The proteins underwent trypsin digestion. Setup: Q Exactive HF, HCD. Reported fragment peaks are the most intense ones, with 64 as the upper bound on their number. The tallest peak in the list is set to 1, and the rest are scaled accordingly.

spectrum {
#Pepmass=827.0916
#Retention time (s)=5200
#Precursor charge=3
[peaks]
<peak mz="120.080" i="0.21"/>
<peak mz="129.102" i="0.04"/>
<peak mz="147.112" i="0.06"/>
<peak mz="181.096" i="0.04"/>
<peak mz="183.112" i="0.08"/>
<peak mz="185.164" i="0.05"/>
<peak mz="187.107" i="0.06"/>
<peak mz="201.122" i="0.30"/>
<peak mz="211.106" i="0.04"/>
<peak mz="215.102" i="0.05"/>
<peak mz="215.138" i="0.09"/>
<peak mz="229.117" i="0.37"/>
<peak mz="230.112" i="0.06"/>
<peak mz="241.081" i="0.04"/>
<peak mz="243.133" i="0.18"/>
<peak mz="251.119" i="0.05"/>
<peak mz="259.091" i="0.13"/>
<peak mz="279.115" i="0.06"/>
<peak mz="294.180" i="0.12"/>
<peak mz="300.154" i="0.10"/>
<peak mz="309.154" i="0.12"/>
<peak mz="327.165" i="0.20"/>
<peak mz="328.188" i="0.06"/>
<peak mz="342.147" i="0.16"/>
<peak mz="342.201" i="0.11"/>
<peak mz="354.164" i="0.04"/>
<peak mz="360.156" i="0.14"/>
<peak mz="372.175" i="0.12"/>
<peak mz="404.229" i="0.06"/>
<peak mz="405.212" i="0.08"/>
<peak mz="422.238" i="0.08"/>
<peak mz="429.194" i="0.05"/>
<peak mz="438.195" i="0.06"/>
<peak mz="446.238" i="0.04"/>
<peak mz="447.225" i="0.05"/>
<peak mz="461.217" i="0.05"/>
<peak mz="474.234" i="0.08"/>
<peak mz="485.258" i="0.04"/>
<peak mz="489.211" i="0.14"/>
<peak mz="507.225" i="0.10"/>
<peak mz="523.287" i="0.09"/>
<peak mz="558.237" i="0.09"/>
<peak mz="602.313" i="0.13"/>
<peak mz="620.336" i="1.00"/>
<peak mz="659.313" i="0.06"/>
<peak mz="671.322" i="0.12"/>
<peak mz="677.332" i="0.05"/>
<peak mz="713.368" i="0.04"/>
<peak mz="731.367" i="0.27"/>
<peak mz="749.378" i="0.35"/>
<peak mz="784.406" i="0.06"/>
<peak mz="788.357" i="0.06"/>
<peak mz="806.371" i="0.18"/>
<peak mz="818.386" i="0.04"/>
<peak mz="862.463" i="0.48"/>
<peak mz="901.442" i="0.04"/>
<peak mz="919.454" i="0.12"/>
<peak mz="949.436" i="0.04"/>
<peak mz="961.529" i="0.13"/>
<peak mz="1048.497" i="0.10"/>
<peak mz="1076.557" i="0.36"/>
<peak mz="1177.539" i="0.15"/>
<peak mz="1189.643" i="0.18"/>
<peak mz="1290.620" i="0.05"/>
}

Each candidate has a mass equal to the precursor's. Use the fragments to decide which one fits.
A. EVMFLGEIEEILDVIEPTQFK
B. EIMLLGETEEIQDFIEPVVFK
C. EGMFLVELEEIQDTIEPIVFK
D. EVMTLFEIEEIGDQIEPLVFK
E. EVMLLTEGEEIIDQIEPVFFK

Option A: EVMFLGEIEEILDVIEPTQFK. The counts of b and y ions that match are 19 for A, 3 for B, 9 for C, 4 for D and 4 for E.

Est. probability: 99%
Labelled peaks: 620.336 [y5]; 862.463 [y7]; 229.117 [b2]; 1076.557 [y9]; 749.378 [y6]; 201.122 [a2]; 731.367 [y6-18]; 120.080 [immonium F]; 327.165 [internal PTQ]; 806.371 [b7]; 243.133 [internal EI]; 1189.643 [y10]; 342.147 [b3-18]; 1177.539 [b10]; 360.156 [b3]; 489.211 [b4-18]; 961.529 [y8]; 259.091 [internal EE]; 309.154 [internal PTQ-18]; 919.454 [b8]; 372.175 [internal EIE]; 294.180 [y2]; 342.201 [internal ILD]; 1048.497 [b9]; 300.154 [internal LGE]; 507.225 [b4]; 523.287 [y4]; 215.138 [internal EI-28]; 422.238 [y3]; 474.234 [internal PTQF]; 405.212 [y3-17]; 788.357 [b7-18]; 328.188 [internal LDV]; 230.112 [internal TQ]; 147.112 [y1]; 187.107 [internal DV-28]; 659.313 [b6-18]; 404.229 [y3-18]; 279.115 [internal MF]; 429.194 [internal GEIE]; 251.119 [internal MF-28]; 677.332 [b6]; 447.225 [internal FLGE]; 215.102 [internal DV]; 1290.620 [b11]; 129.102 [y1-18]; 901.442 [b8-18]; 211.106 [b2-18]; 485.258 [internal IEEI]; 354.164 [internal EIE-18]; 241.081 [internal EE-18]